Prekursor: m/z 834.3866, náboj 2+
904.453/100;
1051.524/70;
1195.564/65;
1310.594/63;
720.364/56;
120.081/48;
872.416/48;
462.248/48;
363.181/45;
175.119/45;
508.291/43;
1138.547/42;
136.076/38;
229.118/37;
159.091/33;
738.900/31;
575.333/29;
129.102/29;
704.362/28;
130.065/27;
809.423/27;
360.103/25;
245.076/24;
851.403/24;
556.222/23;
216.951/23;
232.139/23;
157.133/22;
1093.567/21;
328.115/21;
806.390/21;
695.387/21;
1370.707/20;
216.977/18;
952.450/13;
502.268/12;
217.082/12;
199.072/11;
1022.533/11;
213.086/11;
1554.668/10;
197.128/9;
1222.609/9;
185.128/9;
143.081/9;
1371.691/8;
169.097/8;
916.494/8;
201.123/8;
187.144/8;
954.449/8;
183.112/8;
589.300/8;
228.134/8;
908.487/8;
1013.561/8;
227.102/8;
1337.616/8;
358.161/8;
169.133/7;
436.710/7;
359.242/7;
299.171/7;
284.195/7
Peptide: LN[+0.9840]EDGSFAEEIVMGR (prob. 0.98)
Modifications: deamidation on N2; Chemical formula: C70H110N18O27S; Explained intensity: 49%; Protein: DNA-directed RNA polymerase subunit beta (rpoB, Q8DS46); Protein positions: 585-599; Order taken from the database: A8-E9
Explained peaks:
* 120.08 = imm(F)
* 175.12 = y1
* 201.12 = a2
* 217.08 = int N[+0.9840]E-28
* 229.12 = b2
* 232.14 = y2
* 245.08 = int N[+0.9840]E
* 358.16 = b3
* 360.10 = int N[+0.9840]ED
* 363.18 = y3
* 462.25 = y4
* 575.33 = y5
* 704.36 = y6
* 904.45 = y8
* 1051.52 = y9
* 1138.55 = y10
* 1195.56 = y11
* 1310.59 = y12
* 1554.67 = y14

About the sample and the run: The sample material stems from Streptococcus mutans serotype C. The sample: material: cytoplasmic membrane; medium: Terleckyj defined medium; genotype: srtA deletion. The digesting enzyme was trypsin. Acquisition was done on Q Exactive HF.